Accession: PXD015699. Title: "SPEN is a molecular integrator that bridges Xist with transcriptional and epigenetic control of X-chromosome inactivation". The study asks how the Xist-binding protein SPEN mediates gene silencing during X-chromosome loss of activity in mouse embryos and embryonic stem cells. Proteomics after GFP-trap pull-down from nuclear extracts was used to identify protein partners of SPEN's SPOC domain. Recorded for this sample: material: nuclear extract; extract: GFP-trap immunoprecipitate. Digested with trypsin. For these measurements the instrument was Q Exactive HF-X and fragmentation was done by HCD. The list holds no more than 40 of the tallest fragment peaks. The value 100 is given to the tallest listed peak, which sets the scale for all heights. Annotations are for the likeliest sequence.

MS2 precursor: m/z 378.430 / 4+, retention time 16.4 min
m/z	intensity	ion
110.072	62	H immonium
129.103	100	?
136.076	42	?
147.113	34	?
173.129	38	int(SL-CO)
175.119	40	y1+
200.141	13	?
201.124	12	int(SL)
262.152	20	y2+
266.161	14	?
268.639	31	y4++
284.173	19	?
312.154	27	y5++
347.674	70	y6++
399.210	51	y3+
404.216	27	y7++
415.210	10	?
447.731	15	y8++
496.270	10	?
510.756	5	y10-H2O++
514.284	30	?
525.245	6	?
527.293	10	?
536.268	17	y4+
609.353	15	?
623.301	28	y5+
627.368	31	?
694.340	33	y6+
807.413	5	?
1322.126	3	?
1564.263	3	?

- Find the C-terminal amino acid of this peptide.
  Residue: arginine (R).

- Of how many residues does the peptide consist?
  14 amino acid residues.

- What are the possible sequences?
  QSQEGSSLASHHSR
Estimated confidence: confident, 99%

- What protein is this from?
  Transcription factor AP-2 gamma (Tfap2c, Q61312), residues 107 to 120.